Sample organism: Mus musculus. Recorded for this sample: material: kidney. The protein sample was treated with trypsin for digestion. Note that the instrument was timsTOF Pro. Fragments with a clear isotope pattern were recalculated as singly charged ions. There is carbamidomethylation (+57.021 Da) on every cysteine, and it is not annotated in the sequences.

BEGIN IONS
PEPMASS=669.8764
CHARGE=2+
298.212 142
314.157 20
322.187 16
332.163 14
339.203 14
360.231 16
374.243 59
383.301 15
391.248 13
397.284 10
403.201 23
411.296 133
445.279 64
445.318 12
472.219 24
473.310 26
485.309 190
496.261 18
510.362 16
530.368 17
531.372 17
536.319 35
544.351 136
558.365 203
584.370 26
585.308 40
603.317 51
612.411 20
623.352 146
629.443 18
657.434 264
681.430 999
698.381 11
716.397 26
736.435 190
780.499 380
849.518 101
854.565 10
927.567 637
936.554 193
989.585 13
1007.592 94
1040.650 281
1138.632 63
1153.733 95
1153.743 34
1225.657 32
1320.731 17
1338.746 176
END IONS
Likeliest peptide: ISMASLLSK(+86.04)FR
Match confidence: 90%
Competing matches: none close
Mods: hydroxyisobutyrylation on K9
Formula: C60H103N15O17S
Intensity explained: 24%
Cleavages seen: 9 of 10
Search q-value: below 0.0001
Observed mass: 1337.738 Da
Residues the ladder does not order: F10-R11
Annotation: 314.157 (b(3)-H2O), 322.187 (y(2)), 332.163 (b(3)), 403.201 (b(4)), 472.219 (b(5)-H2O), 536.319 (y(3)), 585.308 (b(6)-H2O), 603.317 (b(6)), 623.352 (y(4)), 716.397 (b(7)), 736.435 (y(5)), 849.518 (y(6)), 936.554 (y(7)), 989.585 (y(8)-H2O), 1007.592 (y(8)), 1138.632 (y(9)), 1225.657 (y(10)), 1338.746 (prec)